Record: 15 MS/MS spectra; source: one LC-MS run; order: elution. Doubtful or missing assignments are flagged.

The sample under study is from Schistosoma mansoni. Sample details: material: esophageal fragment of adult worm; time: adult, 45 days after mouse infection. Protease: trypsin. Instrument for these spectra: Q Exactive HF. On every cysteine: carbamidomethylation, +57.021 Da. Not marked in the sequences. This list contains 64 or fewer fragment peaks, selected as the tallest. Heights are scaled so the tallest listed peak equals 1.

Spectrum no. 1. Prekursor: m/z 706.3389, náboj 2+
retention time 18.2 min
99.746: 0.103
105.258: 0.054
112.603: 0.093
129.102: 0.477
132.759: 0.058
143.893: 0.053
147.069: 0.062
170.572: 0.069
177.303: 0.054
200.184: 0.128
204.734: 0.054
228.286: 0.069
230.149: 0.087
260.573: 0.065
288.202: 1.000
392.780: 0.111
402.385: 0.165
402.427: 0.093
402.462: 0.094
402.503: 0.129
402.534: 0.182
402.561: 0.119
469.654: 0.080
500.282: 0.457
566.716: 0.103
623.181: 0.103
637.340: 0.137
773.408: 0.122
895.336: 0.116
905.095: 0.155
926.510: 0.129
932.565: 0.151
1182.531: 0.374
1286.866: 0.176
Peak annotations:
mz,ion
288.202,y2
500.282,y4
637.340,y5
1182.531,y9
230.149,b2
Interpretation: TKEQCQHPDLR 0.90
Formula: C57H94N20O20S | Taxon: Schistosoma mansoni

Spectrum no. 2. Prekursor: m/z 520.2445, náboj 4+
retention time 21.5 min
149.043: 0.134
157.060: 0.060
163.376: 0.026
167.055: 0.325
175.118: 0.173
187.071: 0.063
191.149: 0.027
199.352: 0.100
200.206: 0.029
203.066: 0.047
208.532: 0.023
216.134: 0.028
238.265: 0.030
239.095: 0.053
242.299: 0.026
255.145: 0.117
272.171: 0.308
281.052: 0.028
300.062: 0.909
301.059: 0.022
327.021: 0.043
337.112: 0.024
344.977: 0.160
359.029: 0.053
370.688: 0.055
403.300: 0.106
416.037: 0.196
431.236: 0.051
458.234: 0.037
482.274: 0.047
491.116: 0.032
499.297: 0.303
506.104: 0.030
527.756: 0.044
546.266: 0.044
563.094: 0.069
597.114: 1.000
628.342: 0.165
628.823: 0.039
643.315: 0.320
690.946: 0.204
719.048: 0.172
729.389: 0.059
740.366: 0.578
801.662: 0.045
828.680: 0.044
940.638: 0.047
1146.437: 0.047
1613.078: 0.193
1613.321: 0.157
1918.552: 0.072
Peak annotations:
mz,ion
175.118,y1
272.171,y2
499.297,y4
628.342,y5
729.389,y6
203.066,b2
255.145,y2-NH3
482.274,y4-NH3
Interpretation: SDSKDETQKNDTTENIPR 0.90
Formula: C82H136N26O37 | Taxon: Schistosoma mansoni

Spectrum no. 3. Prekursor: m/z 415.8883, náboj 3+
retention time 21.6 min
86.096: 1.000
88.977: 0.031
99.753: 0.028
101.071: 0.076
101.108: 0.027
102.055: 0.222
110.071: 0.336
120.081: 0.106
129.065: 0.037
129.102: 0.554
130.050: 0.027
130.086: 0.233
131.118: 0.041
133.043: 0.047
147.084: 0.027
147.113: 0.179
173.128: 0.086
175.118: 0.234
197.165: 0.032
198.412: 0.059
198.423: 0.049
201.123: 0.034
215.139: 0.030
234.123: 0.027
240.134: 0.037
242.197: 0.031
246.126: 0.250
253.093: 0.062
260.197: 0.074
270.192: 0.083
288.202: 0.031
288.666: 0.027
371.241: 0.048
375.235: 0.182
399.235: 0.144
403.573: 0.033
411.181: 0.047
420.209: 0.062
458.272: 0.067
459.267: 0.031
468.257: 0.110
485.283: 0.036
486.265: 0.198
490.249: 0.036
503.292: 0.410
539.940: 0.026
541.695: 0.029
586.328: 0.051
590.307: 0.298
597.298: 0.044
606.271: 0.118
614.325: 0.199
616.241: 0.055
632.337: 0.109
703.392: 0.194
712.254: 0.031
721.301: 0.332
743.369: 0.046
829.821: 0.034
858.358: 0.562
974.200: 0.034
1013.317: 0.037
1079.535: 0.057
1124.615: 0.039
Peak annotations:
mz,ion
175.118,y1
288.202,y2
375.235,y3
503.292,y4
632.337,y5
270.192,b2
399.235,b3
486.265,b4
614.325,b5
743.369,b6
485.283,y4-H2O
468.257,b4-H2O
597.298,b5-NH3
242.197,a2
371.241,a3
458.272,a4
586.328,a5
86.096,immonium L/I
101.071,immonium Q
102.055,immonium E
Interpretation: RLESQEQSIR 0.99
Formula: C50H88N18O19 | Taxon: Schistosoma mansoni
Probable co-eluting peptide: ICLHDGESGEK, 3+, precursor 415.52. Ions: y1 147.113, y4 420.209, y6 606.271, y7 721.301, y8 858.358

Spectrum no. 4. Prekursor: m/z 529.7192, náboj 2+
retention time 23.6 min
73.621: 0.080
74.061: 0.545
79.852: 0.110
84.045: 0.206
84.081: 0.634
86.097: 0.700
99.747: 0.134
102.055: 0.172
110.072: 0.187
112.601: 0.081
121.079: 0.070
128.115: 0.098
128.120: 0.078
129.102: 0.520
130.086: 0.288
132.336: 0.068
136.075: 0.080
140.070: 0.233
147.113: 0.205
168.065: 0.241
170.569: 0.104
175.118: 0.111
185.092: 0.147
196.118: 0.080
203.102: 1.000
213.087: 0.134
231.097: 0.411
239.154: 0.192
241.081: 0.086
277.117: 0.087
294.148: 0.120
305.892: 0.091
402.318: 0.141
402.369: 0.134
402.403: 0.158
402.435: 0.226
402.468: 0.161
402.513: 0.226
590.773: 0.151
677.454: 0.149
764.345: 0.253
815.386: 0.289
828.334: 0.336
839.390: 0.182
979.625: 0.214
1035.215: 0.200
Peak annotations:
mz,ion
147.113,y1
294.148,y2
828.334,y6
231.097,b2
129.102,y1-H2O
130.086,y1-NH3
277.117,y2-NH3
764.345,y6-CH4SO
213.087,b2-H2O
74.061,a1
203.102,a2
84.045,immonium E-H2O
84.081,immonium K-NH3
102.055,immonium E
Interpretation: TEEFEEM(ox)K 0.90
Formula: C44H67N9O19S

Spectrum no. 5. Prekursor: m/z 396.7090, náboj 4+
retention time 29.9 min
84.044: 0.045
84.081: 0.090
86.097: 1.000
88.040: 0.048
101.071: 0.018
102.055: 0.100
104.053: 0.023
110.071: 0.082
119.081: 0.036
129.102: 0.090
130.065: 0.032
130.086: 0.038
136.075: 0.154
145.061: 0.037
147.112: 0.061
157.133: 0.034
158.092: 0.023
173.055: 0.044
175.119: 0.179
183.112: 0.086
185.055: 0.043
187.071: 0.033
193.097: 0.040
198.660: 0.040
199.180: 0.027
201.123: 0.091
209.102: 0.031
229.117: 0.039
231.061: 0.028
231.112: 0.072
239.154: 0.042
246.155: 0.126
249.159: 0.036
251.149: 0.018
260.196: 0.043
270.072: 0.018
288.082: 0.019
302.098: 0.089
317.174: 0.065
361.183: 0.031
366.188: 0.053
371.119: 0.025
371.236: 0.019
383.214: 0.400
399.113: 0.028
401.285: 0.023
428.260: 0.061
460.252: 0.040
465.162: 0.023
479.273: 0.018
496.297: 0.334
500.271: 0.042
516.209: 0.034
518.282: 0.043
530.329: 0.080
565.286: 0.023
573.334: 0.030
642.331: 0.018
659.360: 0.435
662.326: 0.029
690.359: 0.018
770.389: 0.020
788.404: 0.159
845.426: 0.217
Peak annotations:
mz,ion
175.119,y1
371.236,y3
428.260,y4
158.092,y1-NH3
84.044,immonium E-H2O
84.081,immonium K-NH3
102.055,immonium E
Interpretation: KESAEKEPAWGPVR 0.60; else something else 0.40

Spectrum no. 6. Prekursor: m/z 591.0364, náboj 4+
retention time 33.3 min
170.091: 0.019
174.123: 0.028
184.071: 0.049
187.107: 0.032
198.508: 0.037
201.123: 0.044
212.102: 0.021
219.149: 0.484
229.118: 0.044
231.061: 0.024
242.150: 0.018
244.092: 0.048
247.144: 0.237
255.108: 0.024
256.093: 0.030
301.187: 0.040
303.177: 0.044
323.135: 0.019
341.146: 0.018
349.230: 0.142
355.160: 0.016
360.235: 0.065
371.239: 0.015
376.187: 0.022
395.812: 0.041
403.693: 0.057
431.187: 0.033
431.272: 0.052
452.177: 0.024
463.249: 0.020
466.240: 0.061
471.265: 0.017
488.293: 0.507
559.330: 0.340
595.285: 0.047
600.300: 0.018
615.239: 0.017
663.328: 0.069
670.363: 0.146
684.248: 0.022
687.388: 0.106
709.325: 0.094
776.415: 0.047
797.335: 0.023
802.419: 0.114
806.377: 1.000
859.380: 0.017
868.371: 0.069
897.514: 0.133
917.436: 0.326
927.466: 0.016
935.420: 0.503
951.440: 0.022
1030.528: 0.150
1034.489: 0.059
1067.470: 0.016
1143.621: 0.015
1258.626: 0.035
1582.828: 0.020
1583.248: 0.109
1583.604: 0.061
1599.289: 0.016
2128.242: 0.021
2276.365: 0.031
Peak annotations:
mz,ion
360.235,y3
431.272,y4
488.293,y5
559.330,y6
687.388,y7
802.419,y8
917.436,y9
1030.528,y10
1258.626,y12
471.265,y5-NH3
670.363,y7-NH3
184.071,b3-H2O
615.239,b8-H2O
Interpretation: GSGGTGTDVNEKDILDDQAGAGKR 0.90
Formula: C94H157N31O40
Probable co-eluting peptide: FVEPNEYQR, 2+, precursor 591.28. Ions: b2 247.144, y2 303.177, b3 376.187, y3 466.240, y4 595.285, y5 709.325, y6 806.377, y7 935.420, y8 1034.489

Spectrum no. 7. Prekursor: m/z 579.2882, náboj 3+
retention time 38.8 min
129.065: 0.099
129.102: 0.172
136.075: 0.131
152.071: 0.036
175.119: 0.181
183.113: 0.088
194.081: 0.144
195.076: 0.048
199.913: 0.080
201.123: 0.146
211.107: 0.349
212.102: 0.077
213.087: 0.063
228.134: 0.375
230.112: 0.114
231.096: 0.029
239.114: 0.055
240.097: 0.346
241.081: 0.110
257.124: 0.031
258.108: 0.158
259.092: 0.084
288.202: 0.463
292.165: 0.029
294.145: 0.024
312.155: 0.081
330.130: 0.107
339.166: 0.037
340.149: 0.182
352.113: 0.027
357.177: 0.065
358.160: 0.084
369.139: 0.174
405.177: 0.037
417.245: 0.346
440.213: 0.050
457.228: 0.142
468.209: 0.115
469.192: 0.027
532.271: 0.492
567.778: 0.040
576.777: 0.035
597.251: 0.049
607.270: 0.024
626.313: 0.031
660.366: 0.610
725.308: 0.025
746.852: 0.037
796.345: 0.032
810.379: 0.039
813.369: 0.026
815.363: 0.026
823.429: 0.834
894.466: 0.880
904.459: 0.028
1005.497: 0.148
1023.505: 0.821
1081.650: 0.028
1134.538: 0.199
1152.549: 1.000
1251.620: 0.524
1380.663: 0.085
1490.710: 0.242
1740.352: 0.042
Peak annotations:
mz,ion
175.119,y1
288.202,y2
417.245,y3
532.271,y4
660.366,y5
823.429,y6
894.466,y7
1023.505,y8
1152.549,y9
576.777,y9++
1251.620,y10
626.313,y10++
1380.663,y11
228.134,b2
1005.497,y8-H2O
1134.538,y9-H2O
567.778,y9-H2O++
1490.710,y12-H2O
810.379,y13-NH3++
211.107,b2-NH3
339.166,b3-NH3
468.209,b4-NH3
230.112,int(QE-CO)
231.096,int(EE-CO)
240.097,int(QE-H2O)
241.081,int(EE-H2O)
257.124,int(QQ)
258.108,int(QE)
259.092,int(EE)
292.165,int(YK)
330.130,int(EEA)
340.149,int(EVE-H2O)
357.177,int(QEV)
358.160,int(EVE)
136.075,immonium Y
Interpretation: VQQEVEEAYKDELR 0.99
Formula: C74H118N20O28 | Taxon: Schistosoma mansoni

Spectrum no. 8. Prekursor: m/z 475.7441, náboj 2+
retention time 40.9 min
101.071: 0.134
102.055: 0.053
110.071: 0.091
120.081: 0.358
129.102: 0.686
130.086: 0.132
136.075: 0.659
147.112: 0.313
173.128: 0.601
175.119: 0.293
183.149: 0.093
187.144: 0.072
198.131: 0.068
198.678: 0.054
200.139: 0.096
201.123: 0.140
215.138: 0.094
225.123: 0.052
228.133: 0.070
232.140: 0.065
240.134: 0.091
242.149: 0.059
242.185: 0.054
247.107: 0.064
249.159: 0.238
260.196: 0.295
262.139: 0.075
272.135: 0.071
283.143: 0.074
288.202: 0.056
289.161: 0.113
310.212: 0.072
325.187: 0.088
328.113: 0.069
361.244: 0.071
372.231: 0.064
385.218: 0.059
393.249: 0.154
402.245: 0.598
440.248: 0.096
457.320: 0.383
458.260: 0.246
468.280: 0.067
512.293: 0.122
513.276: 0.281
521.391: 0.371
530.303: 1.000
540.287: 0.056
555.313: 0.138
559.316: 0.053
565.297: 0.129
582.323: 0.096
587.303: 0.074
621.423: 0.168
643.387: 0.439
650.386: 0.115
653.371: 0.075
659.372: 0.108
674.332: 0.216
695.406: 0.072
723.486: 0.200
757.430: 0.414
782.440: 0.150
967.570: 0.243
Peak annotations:
mz,ion
147.112,y1
262.139,y2
587.303,y5
674.332,y6
129.102,y1-H2O
130.086,y1-NH3
249.159,a2
136.075,immonium Y
Interpretation: YLSLPDDK 0.90
Formula: C43H67N9O15
Probable co-eluting peptide: TVKEPLNIQLNR, 3+, precursor 475.61. Ions: y1 175.119, b2 201.123, y2 289.161, y3 402.245, b4 458.260, y4 530.303, b5 555.313, y5 643.387, y6 757.430, b7 782.440, y8 967.570

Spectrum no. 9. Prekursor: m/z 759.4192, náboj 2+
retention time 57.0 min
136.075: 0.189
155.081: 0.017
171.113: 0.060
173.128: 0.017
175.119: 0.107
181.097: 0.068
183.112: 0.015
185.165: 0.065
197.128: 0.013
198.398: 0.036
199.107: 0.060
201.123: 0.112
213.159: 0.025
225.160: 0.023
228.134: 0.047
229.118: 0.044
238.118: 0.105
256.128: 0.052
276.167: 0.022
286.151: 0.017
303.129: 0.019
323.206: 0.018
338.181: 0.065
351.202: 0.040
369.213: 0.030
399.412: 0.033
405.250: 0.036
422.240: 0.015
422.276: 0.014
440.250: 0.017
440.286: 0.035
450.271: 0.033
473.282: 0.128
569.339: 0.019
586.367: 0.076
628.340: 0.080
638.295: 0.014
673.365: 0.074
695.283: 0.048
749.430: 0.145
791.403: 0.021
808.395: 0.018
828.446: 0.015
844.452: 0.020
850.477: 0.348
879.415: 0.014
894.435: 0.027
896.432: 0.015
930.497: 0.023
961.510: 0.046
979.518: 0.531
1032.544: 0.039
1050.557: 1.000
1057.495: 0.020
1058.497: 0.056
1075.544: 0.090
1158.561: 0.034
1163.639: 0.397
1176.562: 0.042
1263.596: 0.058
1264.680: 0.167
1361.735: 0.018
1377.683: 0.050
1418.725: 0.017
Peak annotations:
mz,ion
175.119,y1
473.282,y4
586.367,y5
749.430,y6
850.477,y7
979.518,y8
1050.557,y9
1163.639,y10
1264.680,y11
1361.735,y12
286.151,y2-NH3
569.339,y5-NH3
961.510,y8-H2O
1032.544,y9-H2O
450.271,b5-H2O
155.081,int(GP)
171.113,int(IG)
181.097,int(PT-H2O)
199.107,int(PT)
238.118,int(GPT-H2O)
256.128,int(GPT)
369.213,int(GPTL)
136.075,immonium Y
Interpretation: VGPTLAETYIGIQR 0.99
Formula: C68H112N18O21 | Taxon: Schistosoma mansoni

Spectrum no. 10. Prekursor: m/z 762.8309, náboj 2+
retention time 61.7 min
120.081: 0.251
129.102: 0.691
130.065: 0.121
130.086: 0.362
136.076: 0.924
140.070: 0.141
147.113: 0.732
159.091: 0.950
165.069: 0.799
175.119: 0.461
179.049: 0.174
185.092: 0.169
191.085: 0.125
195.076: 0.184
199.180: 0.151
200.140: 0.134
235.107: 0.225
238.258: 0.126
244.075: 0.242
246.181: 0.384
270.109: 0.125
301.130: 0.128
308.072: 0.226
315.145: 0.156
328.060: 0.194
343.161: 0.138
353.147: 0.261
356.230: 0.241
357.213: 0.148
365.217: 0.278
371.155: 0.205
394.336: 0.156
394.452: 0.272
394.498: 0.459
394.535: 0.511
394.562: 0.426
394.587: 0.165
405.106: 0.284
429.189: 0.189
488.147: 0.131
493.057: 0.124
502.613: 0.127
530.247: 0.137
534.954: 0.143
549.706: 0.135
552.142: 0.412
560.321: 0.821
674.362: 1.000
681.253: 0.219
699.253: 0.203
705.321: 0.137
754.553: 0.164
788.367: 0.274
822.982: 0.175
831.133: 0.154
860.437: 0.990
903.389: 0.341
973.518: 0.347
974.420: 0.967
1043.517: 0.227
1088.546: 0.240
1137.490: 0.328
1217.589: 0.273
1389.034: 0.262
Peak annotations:
mz,ion
147.113,y1
246.181,y2
560.321,y4
674.362,y5
860.437,y6
973.518,y7
1088.546,y8
1217.589,y9
308.072,b2
552.142,b4
129.102,y1-H2O
130.086,y1-NH3
356.230,y3-H2O
357.213,y3-NH3
244.075,b2-CH4SO
488.147,b4-CH4SO
405.106,int(CED)
429.189,int(NWQ)
159.091,immonium W
Interpretation: M(ox)CEDLWNWQVK 0.99
Formula: C67H97N17O20S2 | Taxon: Schistosoma mansoni
Probable co-eluting peptide: ETGTYADYMEAFK, 2+, precursor 763.33. Ions: y3 365.217, y6 788.367, y7 903.389, y8 974.420, y9 1137.490

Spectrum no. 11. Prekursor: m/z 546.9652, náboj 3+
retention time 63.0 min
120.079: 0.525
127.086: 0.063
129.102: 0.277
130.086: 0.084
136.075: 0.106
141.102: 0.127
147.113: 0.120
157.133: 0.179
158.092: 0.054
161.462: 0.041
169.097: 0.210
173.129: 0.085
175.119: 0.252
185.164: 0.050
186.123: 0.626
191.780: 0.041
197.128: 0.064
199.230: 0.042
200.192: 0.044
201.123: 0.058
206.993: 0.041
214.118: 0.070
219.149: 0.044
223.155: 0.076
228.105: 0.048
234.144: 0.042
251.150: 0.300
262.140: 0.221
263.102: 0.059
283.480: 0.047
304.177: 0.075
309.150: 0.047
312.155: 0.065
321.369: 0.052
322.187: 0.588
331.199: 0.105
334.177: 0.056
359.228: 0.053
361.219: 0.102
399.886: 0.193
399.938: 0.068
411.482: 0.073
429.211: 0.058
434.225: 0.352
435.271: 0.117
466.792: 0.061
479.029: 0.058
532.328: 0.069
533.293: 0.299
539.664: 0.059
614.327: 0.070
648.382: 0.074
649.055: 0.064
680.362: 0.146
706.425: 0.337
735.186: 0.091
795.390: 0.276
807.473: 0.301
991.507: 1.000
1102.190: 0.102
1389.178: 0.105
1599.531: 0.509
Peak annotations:
mz,ion
147.113,y1
262.140,y2
434.225,y4
533.293,y5
680.362,y6
795.390,y7
991.507,y9
214.118,b2
648.382,b6
129.102,y1-H2O
130.086,y1-NH3
186.123,a2
312.155,int(PVD)
322.187,int(AIH)
435.271,int(AIHL)
120.079,immonium F
Interpretation: NVAIHLPVDFVTADK 0.99
Formula: C75H119N19O22

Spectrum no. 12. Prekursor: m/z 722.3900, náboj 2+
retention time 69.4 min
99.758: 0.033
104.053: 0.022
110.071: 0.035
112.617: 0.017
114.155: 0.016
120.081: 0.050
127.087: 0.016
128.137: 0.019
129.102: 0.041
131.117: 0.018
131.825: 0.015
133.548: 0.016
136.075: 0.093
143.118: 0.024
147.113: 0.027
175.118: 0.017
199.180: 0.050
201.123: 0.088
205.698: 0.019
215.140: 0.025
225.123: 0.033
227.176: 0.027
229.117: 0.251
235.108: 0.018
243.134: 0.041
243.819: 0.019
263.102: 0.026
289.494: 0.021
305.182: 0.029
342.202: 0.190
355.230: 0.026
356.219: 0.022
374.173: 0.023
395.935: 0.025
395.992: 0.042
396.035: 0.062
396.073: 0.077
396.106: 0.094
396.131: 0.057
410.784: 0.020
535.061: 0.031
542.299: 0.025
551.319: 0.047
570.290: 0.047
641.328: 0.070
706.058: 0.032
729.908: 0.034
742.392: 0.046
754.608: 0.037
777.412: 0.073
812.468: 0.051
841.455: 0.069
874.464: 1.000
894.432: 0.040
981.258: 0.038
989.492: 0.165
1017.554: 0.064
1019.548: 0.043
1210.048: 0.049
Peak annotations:
mz,ion
147.113,y1
305.182,y3
551.319,y5
777.412,y7
874.464,y8
989.492,y9
229.117,b2
342.202,b3
129.102,y1-H2O
201.123,a2
199.180,int(LL-CO)
227.176,int(LL)
374.173,int(PEF)
570.290,int(PPEFV)
641.328,int(PPEFVA)
120.081,immonium F
Interpretation: IDLLDPPEFVASK 0.99
Formula: C67H106N14O21 | Taxon: Schistosoma mansoni

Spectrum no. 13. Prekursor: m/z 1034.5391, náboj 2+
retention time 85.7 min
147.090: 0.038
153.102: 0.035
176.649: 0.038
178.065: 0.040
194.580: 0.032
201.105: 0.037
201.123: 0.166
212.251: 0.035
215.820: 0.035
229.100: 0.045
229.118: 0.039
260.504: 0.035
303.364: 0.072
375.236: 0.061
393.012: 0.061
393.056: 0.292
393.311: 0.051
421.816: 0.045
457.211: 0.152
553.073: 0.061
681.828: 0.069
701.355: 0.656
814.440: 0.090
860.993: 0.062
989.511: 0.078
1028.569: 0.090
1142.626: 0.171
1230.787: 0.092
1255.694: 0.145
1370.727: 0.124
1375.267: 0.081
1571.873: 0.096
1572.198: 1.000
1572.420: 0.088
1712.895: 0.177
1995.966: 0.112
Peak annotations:
mz,ion
375.236,y3
701.355,y6
814.440,y7
1028.569,y9
1142.626,y10
1255.694,y11
1370.727,y12
229.118,b2
201.123,a2
457.211,int(PMLD)
Interpretation: DIQPMLDLNTLLPNDLSR 0.90
Formula: C89H150N24O30S | Taxon: Schistosoma mansoni

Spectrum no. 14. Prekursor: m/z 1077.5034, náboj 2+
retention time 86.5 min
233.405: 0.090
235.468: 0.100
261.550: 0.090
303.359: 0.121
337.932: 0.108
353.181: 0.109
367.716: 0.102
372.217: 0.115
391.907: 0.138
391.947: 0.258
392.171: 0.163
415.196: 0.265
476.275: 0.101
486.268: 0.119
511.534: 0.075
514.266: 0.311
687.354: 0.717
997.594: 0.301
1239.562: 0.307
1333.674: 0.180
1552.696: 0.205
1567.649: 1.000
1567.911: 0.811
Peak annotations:
mz,ion
392.171,y3
687.354,y6
1552.696,y14
415.196,b4-NH3
514.266,b5-NH3
Interpretation: QGVFVAGDAASYWDPVVGCR 0.60; else something else 0.40

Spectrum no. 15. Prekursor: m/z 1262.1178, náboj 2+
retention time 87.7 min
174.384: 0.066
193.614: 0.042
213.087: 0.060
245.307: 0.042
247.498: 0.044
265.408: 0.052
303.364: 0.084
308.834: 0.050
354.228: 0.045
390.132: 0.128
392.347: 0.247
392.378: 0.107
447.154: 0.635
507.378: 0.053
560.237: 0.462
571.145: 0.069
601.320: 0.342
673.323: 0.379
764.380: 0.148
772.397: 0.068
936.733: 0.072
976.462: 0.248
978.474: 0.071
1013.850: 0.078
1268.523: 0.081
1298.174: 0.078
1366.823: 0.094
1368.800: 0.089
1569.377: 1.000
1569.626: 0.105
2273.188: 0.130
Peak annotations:
mz,ion
601.320,y5
764.380,y6
976.462,y8
390.132,b3
447.154,b4
560.237,b5
673.323,b6
772.397,b7
213.087,int(PD)
Interpretation: (ac)-M(ox)EAGLLVSAQTLQFPDYPDIEK 0.90
Formula: C113H175N25O38S | Taxon: Schistosoma mansoni